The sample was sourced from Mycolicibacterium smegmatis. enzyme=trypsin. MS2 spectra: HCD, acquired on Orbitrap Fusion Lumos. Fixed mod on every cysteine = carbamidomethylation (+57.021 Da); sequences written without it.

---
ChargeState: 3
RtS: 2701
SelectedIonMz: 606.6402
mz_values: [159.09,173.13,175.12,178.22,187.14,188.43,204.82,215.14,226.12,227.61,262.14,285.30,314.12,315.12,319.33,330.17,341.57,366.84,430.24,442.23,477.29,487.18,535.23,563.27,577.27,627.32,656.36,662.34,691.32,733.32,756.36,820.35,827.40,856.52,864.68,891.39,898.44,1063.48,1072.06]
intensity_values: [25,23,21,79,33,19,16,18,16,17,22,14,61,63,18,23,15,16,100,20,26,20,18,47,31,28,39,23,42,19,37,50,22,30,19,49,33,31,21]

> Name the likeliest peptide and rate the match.
LTDLAAAVTAAENM[+15.9949]PSAR 99%

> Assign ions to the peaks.
175.12: y1+, 187.14: a2+, 215.14: b2+, 330.17: b3+, 430.24: y4+, 577.27: y5+, 627.32: y6-CH4SO+, 656.36: b7+, 691.32: y6+, 756.36: y7-CH4SO+, 820.35: y7+, 827.40: y8-CH4SO+, 891.39: y8+, 898.44: y9-CH4SO+, 1063.48: y10+